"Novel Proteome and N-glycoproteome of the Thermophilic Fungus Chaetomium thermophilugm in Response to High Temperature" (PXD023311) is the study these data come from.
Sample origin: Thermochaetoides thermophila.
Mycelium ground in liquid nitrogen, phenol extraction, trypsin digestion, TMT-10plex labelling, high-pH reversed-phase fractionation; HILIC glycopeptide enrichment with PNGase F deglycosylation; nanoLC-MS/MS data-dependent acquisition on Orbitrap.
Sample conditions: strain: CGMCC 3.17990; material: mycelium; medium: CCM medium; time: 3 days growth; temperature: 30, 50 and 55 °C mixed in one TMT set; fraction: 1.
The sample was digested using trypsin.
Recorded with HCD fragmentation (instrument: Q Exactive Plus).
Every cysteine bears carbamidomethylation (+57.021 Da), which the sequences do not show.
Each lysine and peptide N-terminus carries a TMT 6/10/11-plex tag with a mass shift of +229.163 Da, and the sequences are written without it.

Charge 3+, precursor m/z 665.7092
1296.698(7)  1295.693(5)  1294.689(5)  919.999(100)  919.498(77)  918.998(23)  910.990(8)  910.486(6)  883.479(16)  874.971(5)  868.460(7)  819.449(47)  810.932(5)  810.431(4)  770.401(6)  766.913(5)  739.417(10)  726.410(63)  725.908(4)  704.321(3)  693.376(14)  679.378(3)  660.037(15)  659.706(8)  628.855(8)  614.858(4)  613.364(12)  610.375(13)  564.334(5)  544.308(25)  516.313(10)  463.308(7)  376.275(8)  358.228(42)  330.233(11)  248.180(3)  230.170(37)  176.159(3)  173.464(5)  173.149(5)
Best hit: QWPEKEEFSK
Chance of being right: 0.99
Modified residues: only the fixed ones; Molecular formula: C84[13C]12H146N17[15N]3O25; Theoretical neutral mass: 1994.1082 Da; Explained intensity: 56%; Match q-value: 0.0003; Species: Chaetomium thermophilum
Peak annotations:
- whole tag, 230.170
- a1+, 330.233
- b1+, 358.228
- y1+, 376.275
- y2+, 463.308
- a2+, 516.313
- b2+, 544.308
- b5++, 564.334
- y3+, 610.375
- y6++, 613.364
- b6++, 628.855
- precursor-H2O+++, 659.706
- precursor-NH3+++, 660.037
- b7++, 693.376
- y8++, 726.410
- y4+, 739.417
- b8++, 766.913
- b4+, 770.401
- b9++, 810.431
- y9-NH3++, 810.932
- y9++, 819.449
- y5+, 868.460